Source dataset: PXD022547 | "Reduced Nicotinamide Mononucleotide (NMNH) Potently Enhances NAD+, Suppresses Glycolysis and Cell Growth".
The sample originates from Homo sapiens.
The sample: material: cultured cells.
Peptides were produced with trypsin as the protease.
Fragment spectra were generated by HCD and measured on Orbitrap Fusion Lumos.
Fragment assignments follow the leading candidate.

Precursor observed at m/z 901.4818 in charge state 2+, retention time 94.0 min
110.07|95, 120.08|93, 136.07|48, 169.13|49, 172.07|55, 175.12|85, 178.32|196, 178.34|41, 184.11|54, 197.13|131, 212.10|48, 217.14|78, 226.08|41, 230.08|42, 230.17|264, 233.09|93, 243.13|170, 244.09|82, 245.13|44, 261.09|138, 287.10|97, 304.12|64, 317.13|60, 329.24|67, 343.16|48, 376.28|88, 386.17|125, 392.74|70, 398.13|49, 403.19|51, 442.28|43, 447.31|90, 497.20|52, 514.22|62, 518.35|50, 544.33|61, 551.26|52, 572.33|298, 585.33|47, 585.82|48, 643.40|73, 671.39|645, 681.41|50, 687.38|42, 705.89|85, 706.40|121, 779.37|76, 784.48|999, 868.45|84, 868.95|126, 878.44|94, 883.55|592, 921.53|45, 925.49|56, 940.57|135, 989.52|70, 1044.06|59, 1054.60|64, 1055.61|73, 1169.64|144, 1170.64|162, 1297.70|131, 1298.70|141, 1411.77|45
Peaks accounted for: 329.24 is b1; 572.33 is b3; 671.39 is b4; 784.48 is b5; 883.55 is b6; 940.57 is b7; 1054.60 is b8; 1169.64 is b9; 1297.70 is b10; 243.13 is y2-H2O; 544.33 is a3; 643.40 is a4; 172.07 is GN internal; 217.14 is LM-CO internal; 226.08 is NE-H2O internal; 230.08 is ND internal; 233.09 is ME-CO internal; 244.09 is NE internal; 245.13 is LM internal; 261.09 is ME internal; 287.10 is GND internal; 343.16 is NEV internal; 386.17 is VGND internal; 230.17 is intact tag; 1055.61 is b8 isotope; 1170.64 is b9 isotope; 1298.70 is b10 isotope
Proposed peptide: [+229.1629]-VNEVIVGNDQLMEI
Confidence: very high, 99%
Alternatives: none
Mods: a TMT 6/10/11-plex tag on the N-terminus; Elemental formula: C75[13C]4H133N18[15N]O26S; Calculated mass: 1800.9494 Da; Explained intensity: 65%; Species: Homo sapiens; Measured neutral mass: 1800.949 Da; Residues whose order the peaks leave open: N2-E3, L11-I14